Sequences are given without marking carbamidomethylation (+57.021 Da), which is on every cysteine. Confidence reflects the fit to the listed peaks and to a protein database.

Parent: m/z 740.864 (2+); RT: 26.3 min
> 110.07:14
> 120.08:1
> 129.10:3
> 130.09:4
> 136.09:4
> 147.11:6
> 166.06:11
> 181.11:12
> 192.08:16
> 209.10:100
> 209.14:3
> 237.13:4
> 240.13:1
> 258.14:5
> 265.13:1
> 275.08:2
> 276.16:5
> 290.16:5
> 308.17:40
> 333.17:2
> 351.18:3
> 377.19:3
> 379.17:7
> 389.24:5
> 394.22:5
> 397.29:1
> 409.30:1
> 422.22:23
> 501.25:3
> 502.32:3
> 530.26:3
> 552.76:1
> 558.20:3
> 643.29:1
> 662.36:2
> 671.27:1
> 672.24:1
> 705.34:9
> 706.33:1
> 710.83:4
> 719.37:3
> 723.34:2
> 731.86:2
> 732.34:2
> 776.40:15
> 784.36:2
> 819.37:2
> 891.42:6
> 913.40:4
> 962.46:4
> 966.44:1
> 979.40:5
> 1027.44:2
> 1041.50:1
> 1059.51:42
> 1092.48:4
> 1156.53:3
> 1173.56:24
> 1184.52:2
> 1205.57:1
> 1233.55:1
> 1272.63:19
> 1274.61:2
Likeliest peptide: AHVNPADGGCLLEK
Match confidence: 0.99
Mods: only the fixed ones; Calculated monoisotopic mass: 1479.7140 Da; Intensity explained: 81%; Backbone bonds with an ion: 12 of 13; Source protein: Ester hydrolase C11orf54 (C11orf54, Q9H0W9); Protein positions: 131-144; Precursor neutral mass: 1479.713 Da; Order taken from the database: A1-H2
Fragment annotation:
| m/z | ion |
|---|---|
| 209.10 | b2 |
| 1059.51 | y10 |
| 308.17 | b3 |
| 1173.56 | y11 |
| 422.22 | b4 |
| 1272.63 | y12 |
| 776.40 | y7 |
| 110.07 | imm(H) |
| 181.11 | a2 |
| 147.11 | y1 |
| 891.42 | y8 |
| 276.16 | y2 |
| 258.14 | y2-H2O |
| 389.24 | y3 |
| 290.16 | b3-H2O |
| 394.22 | a4 |
| 979.40 | b10 |
| 130.09 | y1-NH3 |
| 962.46 | y9 |
| 1092.48 | b11 |
| 237.13 | int. HV |
| 1156.53 | y11-NH3 |
| 129.10 | y1-H2O |
| 209.14 | int. HV-CO |
| 502.32 | y4 |
| 530.26 | y10++ |
| 351.18 | int. HVN |
| 719.37 | y6 |
| 731.86 | p-H2O++ |
| 732.34 | p-NH3++ |
| 662.36 | y5 |
| 819.37 | b9 |
| 275.08 | int. GGC |
| 1205.57 | b12 |
| 1041.50 | y10-H2O |

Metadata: The sample was prepared from Homo sapiens. The sample: method: Q Exactive, LC-MS/MS. Fragmentation method: HCD.